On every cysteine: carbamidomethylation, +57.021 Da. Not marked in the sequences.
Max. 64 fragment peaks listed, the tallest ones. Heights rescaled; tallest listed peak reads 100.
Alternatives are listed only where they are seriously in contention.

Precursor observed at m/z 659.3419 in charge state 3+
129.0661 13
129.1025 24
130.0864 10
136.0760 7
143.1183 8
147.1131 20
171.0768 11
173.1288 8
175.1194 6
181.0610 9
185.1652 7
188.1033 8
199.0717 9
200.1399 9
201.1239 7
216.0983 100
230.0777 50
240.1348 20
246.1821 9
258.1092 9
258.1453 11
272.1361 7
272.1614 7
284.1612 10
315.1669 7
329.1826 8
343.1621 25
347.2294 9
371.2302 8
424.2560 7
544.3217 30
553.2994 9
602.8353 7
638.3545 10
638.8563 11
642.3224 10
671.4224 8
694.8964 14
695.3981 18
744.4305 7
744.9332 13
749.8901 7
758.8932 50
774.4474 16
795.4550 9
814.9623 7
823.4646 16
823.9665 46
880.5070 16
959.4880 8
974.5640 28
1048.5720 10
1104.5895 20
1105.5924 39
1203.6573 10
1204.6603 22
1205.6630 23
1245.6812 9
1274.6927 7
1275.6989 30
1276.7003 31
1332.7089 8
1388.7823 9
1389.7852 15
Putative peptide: unidentified

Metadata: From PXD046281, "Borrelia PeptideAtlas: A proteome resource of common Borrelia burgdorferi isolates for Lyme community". Organism of origin: Borreliella burgdorferi. Conditions of this sample: run type: fraction series; strain: B31-5A4; extract: total proteome, high pH reversed-phase fractionation; fraction: fraction 3.